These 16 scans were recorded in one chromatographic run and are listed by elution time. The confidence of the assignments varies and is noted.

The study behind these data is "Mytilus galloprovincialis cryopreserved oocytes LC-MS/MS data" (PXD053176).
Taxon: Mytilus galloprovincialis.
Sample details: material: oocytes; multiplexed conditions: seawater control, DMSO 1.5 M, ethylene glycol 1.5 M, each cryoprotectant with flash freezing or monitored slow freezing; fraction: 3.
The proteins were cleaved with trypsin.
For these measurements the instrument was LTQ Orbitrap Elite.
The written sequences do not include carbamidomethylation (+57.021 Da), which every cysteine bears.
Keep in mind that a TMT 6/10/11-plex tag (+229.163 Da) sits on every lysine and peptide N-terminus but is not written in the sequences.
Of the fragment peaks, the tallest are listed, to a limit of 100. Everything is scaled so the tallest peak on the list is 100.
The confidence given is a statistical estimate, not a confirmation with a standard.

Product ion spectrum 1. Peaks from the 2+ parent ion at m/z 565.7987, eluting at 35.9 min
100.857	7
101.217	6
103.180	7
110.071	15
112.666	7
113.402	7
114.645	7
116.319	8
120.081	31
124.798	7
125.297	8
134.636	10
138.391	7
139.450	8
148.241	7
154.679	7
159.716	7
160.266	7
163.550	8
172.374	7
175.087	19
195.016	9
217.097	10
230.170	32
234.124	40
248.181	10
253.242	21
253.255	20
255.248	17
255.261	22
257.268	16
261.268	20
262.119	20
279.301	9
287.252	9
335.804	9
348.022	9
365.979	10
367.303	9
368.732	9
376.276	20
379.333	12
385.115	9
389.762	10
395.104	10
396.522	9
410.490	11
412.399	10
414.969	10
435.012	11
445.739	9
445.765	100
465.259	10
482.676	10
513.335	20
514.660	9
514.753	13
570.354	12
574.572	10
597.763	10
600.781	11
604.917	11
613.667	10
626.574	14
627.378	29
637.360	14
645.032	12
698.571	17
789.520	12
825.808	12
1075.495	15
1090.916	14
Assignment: not identified

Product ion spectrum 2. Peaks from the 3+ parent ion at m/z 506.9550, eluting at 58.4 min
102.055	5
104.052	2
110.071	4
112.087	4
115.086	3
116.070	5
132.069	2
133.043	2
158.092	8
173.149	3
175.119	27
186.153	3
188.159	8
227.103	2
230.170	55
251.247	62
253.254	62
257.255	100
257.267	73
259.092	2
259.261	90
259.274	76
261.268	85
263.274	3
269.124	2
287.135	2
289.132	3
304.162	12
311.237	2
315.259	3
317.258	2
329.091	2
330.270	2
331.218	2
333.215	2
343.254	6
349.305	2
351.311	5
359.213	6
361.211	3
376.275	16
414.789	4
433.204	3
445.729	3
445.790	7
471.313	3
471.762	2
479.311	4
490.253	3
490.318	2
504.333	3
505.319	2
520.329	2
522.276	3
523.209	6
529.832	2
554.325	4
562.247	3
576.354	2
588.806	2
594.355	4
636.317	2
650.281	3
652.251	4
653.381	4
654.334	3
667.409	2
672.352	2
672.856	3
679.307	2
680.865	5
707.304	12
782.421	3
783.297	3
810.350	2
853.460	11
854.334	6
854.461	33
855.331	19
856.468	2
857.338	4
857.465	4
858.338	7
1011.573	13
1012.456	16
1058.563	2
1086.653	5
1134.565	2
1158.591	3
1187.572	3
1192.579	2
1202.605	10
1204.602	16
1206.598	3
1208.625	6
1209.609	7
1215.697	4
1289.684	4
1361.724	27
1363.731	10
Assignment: LQKEEEER (prob. 0.85) or QLKEEEER (prob. 0.05)
More than one peptide fits the precursor and some of the fragments.
Annotation, assuming the first:
ion	m/z
intact tag	230.17
y1	175.12
y2	304.16
y1-NH3	158.09
b1	343.25
b5	1086.65
imm E	102.06
b3++	414.79
b4++	479.31
imm R-NH3	112.09
b6	1215.70
a1	315.26
y4	562.25
y3	433.20
y7-H2O	1158.59
b2	471.31
y7++	588.81
y2-NH3	287.14

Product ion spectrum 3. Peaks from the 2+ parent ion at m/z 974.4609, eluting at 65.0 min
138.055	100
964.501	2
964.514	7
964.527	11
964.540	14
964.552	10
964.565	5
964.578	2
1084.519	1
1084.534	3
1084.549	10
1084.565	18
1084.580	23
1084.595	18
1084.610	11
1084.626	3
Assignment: none found

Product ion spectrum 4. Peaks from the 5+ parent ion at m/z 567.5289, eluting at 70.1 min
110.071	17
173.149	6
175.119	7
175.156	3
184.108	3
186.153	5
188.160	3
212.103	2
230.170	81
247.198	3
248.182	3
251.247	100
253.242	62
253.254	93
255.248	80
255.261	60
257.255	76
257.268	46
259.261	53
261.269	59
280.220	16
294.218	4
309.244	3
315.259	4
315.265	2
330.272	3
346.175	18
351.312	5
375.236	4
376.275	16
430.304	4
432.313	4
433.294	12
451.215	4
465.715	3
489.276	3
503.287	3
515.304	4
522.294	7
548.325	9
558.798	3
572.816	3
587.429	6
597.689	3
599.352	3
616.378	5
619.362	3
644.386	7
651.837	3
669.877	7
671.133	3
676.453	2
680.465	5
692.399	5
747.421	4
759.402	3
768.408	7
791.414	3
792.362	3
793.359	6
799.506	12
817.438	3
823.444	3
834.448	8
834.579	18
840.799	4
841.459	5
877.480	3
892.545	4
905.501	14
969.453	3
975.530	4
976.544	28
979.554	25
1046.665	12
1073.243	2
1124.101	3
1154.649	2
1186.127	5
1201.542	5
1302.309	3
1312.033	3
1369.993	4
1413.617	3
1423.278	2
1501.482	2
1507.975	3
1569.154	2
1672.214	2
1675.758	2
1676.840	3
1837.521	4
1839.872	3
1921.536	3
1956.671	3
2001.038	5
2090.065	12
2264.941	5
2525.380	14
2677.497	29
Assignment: KPDEDEEKEPDTKK (prob. 0.55)
Annotation:
ion	m/z
intact tag	230.17
y3	834.58
y1	376.28
b3	799.51
y5	1046.67
b5++	522.29
b1	587.43
b1++	294.22
y13++	1124.10
y9+++	597.69

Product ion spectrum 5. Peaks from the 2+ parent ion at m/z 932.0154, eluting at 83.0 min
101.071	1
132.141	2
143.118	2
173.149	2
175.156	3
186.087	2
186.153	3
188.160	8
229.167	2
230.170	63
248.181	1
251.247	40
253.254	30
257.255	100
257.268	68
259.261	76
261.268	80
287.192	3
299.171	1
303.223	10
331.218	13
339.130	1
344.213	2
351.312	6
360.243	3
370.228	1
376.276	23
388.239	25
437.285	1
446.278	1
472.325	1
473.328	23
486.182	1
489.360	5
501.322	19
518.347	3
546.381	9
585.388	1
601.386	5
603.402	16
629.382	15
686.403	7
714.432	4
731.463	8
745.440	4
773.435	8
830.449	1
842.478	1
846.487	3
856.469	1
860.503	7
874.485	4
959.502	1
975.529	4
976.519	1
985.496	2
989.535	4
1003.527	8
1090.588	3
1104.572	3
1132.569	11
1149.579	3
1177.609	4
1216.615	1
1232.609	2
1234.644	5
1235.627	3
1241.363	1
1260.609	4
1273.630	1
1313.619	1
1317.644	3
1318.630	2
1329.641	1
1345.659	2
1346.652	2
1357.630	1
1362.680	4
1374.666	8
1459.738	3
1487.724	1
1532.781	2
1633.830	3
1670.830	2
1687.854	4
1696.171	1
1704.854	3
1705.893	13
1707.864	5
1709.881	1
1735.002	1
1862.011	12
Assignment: ITELSDENENLK (prob. 0.50) or TIELSDENENLK (prob. 0.05)
The order of two neighbouring residues is in doubt.
Annotation, assuming the first:
ion	m/z
intact tag	230.17
y1	376.28
y3	603.40
b10	1374.67
y2	489.36
y4-H2O	714.43
y6	975.53
b9	1260.61
y5	846.49
y3-H2O	585.39
b10-NH3	1357.63

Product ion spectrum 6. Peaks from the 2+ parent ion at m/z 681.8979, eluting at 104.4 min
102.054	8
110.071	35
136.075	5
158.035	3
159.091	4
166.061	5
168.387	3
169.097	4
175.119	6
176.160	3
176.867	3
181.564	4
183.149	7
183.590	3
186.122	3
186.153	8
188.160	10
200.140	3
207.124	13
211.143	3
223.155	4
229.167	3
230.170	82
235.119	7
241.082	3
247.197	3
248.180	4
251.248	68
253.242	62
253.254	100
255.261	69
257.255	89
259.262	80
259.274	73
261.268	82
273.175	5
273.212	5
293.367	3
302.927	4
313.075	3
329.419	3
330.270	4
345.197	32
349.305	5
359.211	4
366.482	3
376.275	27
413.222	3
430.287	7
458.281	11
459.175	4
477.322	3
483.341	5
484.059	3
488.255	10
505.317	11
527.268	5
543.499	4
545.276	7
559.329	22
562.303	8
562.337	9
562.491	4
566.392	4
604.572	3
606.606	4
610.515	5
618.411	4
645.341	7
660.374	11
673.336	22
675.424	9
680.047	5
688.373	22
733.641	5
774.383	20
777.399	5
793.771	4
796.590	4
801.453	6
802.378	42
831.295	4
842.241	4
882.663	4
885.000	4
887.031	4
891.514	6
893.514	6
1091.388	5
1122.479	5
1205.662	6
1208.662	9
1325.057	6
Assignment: DLTEIGEK (prob. 0.80)
Annotation:
ion	m/z
intact tag	230.17
b1	345.20
y1	376.28
b3	559.33
b4	688.37
y2	505.32
b2	458.28
a4	660.37
y3	562.34
y4	675.42
imm E	102.05
a2	430.29
b5	801.45

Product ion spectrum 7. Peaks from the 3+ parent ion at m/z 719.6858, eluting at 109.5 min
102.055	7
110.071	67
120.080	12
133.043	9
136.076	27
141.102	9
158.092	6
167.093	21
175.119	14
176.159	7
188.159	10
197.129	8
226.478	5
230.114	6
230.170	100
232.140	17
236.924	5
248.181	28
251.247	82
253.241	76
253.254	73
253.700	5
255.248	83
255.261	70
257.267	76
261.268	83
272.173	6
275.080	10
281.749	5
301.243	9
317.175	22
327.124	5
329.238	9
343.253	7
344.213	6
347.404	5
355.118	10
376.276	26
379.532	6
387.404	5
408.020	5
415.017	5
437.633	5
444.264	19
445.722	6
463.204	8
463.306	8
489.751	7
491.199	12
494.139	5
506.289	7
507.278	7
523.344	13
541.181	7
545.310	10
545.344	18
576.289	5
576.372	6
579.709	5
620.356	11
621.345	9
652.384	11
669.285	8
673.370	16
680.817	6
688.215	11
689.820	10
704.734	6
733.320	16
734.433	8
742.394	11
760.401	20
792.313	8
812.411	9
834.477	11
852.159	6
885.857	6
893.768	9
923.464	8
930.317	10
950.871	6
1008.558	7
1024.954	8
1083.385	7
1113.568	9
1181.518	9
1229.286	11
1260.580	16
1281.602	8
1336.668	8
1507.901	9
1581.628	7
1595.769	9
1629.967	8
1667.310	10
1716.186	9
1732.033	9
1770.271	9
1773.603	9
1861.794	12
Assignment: VDTQSYLTQGCSAGIDGR (prob. 0.85)
Annotation:
ion	m/z
intact tag	230.17
imm Y	136.08
b5	760.40
b2	444.26
y2	232.14
b4	673.37
y1	175.12
b5-H2O	742.39
b3	545.31
a1	301.24
b1	329.24
imm C(cam)	133.04
b6	923.46
y1-NH3	158.09

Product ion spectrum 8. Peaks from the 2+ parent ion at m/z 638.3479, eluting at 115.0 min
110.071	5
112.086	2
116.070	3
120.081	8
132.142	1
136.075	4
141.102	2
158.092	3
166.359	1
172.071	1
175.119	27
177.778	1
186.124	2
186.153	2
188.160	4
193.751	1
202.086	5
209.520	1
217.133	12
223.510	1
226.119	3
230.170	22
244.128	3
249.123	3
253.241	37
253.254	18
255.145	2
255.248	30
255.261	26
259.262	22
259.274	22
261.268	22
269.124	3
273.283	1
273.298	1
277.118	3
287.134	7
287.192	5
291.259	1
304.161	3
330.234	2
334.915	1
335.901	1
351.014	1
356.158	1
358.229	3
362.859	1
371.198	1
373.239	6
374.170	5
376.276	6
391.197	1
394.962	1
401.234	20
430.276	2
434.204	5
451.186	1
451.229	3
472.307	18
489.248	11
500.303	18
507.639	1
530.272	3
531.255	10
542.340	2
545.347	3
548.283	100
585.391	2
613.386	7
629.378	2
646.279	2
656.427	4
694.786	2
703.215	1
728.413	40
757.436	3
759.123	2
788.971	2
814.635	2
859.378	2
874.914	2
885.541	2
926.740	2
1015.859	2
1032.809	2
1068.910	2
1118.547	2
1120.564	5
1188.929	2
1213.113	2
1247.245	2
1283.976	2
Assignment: GNVIDPFER (prob. 0.99)
Annotation:
ion	m/z
y4	548.28
b5	728.41
y1	175.12
intact tag	230.17
b2	401.23
a3	472.31
b3	500.30
y4-NH3	531.26
imm F	120.08
y2-NH3	287.13
b4	613.39
a2	373.24
b1	287.19
y3-NH3	434.20
internal-PFE	374.17
y3	451.23
y1-NH3	158.09
y4-H2O	530.27
internal-FE	277.12
y2	304.16
internal-FE-CO	249.12
y5-NH3	646.28
a4	585.39
imm R-NH3	112.09
internal-PFE-H2O	356.16

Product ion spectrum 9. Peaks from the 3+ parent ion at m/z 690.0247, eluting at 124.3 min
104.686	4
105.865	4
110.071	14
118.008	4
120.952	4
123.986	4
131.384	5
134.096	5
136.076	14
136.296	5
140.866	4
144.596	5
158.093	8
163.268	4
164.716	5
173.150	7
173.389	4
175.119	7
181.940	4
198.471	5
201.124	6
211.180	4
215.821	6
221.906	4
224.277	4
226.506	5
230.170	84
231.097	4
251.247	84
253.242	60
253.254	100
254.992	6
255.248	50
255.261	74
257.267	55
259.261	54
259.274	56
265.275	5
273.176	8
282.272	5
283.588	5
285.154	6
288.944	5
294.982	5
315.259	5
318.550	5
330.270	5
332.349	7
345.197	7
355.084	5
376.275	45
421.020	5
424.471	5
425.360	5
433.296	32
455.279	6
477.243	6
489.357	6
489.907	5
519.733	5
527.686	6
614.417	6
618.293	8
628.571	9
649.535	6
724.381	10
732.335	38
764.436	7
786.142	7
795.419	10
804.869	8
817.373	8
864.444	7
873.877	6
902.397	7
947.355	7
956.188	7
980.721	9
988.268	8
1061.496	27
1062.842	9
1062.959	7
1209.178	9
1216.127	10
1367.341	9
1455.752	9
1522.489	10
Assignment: DSEGNITDLVASCTK (prob. 0.80)
Annotation:
ion	m/z
intact tag	230.17
y1	376.28
b5	732.34
b8	1061.50
y4	724.38
y5	795.42
b4	618.29
b1	345.20

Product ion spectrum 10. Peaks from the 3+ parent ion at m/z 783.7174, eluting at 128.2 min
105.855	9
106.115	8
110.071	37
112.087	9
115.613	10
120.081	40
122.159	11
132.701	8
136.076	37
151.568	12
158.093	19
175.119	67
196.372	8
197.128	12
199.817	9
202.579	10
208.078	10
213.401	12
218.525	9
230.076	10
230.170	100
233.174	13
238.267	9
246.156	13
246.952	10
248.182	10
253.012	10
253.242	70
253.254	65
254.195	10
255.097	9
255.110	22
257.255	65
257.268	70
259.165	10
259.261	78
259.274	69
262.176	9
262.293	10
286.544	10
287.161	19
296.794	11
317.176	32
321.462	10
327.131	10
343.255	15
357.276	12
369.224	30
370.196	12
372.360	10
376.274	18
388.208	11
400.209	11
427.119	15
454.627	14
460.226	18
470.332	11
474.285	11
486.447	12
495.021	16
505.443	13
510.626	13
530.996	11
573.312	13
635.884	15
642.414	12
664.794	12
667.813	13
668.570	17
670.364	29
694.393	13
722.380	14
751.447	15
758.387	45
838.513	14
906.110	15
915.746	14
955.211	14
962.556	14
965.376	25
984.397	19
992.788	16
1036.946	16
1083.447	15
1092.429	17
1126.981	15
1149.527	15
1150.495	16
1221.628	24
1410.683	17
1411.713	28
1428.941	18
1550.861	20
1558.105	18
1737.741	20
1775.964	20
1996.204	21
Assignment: none found

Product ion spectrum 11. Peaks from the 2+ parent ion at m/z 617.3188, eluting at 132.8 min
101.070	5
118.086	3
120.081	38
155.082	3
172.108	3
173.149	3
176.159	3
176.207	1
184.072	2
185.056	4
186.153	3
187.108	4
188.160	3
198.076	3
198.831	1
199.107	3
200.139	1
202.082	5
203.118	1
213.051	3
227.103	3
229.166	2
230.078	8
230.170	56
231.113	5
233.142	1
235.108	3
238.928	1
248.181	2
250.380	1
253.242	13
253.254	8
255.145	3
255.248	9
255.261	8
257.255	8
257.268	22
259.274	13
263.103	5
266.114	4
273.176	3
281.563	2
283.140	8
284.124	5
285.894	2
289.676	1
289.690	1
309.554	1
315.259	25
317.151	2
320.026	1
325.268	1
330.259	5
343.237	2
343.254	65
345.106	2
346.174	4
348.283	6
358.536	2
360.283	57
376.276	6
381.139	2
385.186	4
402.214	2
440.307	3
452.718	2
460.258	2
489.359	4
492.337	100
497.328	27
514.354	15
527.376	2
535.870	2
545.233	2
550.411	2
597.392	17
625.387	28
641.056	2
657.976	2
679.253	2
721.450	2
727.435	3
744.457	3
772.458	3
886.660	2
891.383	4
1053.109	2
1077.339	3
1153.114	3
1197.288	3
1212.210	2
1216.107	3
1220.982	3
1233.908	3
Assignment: LPGQFDNDV (prob. 0.60)
Annotation:
ion	m/z
b1	343.25
intact tag	230.17
imm F	120.08
b4	625.39
b3	497.33
a1	315.26
a4	597.39
internal-PGQ	283.14
imm Q	101.07
y8	891.38
y1	118.09
b5	772.46
b2	440.31
a5	744.46
internal-DND	345.11
internal-PGQFD	545.23

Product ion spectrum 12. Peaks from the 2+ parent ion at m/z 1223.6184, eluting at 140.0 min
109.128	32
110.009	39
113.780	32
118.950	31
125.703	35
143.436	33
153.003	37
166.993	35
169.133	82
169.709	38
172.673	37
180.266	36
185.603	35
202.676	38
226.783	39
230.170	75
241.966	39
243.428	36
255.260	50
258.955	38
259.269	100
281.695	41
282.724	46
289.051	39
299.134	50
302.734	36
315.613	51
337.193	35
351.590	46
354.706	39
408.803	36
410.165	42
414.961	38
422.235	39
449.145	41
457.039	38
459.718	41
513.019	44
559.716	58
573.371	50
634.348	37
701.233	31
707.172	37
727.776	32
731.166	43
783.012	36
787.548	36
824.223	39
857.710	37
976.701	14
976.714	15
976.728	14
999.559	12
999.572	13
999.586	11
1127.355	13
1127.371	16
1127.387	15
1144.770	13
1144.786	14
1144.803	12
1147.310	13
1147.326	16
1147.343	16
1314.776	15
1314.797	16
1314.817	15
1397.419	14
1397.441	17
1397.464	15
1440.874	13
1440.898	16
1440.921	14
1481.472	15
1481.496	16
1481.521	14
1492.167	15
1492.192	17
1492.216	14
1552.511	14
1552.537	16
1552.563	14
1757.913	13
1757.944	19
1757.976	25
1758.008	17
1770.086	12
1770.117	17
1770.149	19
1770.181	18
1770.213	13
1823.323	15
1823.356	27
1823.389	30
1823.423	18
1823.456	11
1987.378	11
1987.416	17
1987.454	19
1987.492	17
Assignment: no peptide assigned

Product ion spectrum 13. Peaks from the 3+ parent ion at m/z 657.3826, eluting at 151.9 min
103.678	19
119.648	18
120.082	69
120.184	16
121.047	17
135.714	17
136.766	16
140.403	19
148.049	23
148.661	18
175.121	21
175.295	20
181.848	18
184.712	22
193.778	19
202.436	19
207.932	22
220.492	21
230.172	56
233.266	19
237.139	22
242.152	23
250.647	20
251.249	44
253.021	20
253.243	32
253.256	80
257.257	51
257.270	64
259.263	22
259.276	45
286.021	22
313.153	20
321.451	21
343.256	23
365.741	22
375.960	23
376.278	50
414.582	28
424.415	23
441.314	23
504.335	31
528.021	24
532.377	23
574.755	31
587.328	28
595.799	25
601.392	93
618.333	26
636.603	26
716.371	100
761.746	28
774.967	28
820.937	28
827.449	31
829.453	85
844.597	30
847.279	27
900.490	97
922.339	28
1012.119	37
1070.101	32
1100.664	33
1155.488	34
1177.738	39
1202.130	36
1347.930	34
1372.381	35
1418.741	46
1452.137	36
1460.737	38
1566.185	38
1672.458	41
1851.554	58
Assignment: LEDEIAILQDPQK (prob. 0.90)
Annotation:
ion	m/z
b4	716.37
b6	900.49
y3	601.39
b5	829.45
intact tag	230.17
y1	376.28
y2	504.34
y5-NH3	827.45
b3	587.33
b1	343.26

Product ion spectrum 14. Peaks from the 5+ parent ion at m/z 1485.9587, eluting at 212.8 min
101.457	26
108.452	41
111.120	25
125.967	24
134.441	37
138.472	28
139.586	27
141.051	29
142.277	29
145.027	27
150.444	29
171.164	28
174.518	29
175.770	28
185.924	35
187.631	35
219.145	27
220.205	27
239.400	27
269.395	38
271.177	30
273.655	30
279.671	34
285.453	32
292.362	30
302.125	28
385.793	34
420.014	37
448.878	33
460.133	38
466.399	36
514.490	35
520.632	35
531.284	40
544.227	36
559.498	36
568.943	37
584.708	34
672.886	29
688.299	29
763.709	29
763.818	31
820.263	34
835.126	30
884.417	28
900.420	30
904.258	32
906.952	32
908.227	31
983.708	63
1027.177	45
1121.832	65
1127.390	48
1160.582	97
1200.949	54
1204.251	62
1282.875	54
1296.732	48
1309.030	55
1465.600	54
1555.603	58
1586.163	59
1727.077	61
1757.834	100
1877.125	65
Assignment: unknown

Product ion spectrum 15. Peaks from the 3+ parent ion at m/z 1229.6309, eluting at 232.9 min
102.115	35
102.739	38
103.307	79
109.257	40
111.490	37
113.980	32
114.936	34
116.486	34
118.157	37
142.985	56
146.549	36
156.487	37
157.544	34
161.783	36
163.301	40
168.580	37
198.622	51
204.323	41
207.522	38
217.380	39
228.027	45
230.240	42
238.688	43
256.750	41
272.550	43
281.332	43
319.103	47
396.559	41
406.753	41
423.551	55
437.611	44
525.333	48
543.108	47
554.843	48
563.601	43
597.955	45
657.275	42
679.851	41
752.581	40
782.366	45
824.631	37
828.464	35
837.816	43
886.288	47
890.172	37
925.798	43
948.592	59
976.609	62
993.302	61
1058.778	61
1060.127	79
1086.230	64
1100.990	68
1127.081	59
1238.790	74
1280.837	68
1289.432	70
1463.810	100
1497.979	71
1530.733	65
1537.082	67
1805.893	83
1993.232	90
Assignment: unidentified

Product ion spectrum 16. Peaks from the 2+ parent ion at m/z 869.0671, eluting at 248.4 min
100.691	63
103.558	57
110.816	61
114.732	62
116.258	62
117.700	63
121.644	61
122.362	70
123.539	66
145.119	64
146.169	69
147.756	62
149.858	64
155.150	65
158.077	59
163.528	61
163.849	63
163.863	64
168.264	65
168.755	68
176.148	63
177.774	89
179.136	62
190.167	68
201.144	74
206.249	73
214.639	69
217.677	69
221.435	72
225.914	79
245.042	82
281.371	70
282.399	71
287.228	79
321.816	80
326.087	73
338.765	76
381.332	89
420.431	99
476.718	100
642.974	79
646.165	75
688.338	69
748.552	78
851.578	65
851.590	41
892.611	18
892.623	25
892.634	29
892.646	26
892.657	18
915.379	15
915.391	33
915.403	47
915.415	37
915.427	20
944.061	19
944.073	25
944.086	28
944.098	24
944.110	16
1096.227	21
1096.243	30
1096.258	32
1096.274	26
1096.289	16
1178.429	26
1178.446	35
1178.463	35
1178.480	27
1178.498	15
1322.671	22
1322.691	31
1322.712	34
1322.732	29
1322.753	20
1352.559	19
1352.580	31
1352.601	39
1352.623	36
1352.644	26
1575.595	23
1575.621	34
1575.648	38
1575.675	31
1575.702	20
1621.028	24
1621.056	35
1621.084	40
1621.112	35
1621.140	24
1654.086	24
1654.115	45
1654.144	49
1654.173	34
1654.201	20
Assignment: not identified